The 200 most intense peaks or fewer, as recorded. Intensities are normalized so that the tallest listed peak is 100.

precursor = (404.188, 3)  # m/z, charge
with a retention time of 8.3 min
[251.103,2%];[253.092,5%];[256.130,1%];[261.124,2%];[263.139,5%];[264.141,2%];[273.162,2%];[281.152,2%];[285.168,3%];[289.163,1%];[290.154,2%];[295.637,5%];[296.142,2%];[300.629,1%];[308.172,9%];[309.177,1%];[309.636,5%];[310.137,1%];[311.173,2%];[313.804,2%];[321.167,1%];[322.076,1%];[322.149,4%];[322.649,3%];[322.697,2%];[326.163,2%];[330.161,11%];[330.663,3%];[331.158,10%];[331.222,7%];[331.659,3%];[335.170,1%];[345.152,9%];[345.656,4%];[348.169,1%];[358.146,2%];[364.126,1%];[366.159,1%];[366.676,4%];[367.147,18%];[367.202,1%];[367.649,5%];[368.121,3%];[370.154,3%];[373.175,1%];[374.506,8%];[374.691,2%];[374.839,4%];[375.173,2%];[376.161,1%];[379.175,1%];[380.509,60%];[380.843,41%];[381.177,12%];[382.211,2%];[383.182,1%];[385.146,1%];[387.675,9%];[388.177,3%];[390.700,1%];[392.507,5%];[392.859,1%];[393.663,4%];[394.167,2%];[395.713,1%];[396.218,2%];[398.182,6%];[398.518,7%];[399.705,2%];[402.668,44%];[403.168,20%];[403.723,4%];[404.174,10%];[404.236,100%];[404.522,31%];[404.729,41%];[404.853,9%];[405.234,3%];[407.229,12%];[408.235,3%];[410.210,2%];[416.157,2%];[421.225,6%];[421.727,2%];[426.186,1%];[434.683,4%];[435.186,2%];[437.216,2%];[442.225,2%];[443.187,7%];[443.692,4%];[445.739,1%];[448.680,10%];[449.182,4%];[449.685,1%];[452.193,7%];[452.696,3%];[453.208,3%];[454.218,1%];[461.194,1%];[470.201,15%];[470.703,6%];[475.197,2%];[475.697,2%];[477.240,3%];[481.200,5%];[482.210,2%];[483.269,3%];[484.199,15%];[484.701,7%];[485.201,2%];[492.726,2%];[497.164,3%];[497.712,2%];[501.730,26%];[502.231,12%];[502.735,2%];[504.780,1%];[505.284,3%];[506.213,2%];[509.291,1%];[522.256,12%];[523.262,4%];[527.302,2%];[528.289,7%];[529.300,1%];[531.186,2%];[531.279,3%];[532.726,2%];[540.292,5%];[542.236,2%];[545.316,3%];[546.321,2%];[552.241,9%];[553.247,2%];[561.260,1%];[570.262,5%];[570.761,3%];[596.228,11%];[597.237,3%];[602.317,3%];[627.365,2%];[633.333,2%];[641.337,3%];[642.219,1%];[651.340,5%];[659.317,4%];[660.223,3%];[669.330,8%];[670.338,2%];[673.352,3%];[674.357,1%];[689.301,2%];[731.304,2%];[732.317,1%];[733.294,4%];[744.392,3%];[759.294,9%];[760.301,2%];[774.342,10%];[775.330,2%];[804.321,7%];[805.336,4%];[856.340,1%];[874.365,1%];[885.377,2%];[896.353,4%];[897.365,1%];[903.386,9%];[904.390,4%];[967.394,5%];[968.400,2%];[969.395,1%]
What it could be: {"AHVEDHDYPK": "99%"}
PTMs: none; Molecular formula: C53H75N15O18; Matched intensity: 39%; Protein match: Small ribosomal subunit protein uS17 (rpsQ, Q1D766); Location: 63-72; Organism: Myxococcus xanthus; Measured neutral mass: 1209.542 Da; Residues the ladder does not order: none
Annotation:
y3 +YPK: 407.229
y4 +D: 522.256
y5 +H: 659.317
y5++: 330.161
y6 +D: 774.342
y6++: 387.675
y7 +E: 903.386
y7++: 452.193
y8++ +V: 501.730
y9++ +H: 570.262
y9+++: 380.509
b3 +AHV: 308.172
b4 +E: 437.216
b5 +D: 552.241
b6 +H: 689.301
b6++: 345.152
b7 +D: 804.321
b8 +Y: 967.394
b8++: 484.199
b9++ +P: 532.726
y7-H2O: 885.377
y7-H2O++: 443.187
y8-H2O++: 492.726
y9-H2O++: 561.260
b7-H2O++: 393.663
b8-H2O++: 475.197
prec-H2O+++: 398.182
int DHD: 368.121
int HDY: 416.157
int EDHD: 497.164
int DHDY: 531.186
b3 M+1: 309.177
y5++ M+1: 330.663
b6++ M+1: 345.656
y9+++ M+1: 380.843
y9+++ M+2: 381.177
y6++ M+1: 388.177
b7-H2O++ M+1: 394.167
prec-H2O+++ M+1: 398.518
y3 M+1: 408.235
y7-H2O++ M+1: 443.692
y7++ M+1: 452.696
b8-H2O++ M+1: 475.697
b8++ M+1: 484.701
b8++ M+2: 485.201
y8++ M+1: 502.231
y8++ M+2: 502.735
y4 M+1: 523.262
b5 M+1: 553.247
y9++ M+1: 570.761
y7 M+1: 904.390
b8 M+1: 968.400
b8 M+2: 969.395

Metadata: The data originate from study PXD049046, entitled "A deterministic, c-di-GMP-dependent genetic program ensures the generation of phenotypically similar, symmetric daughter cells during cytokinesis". Source organism: Myxococcus xanthus. Sample conditions: material: cells; treatment: biotin 100 µM and cephalexin 35 µg/ml; time: 4 h; medium: 1% CTT liquid medium; extract: streptavidin enrichment of biotinylated proteins, on-bead tryptic digest. Protein digestion was performed with trypsin. Instrument = Orbitrap Exploris 480; fragmentation = HCD.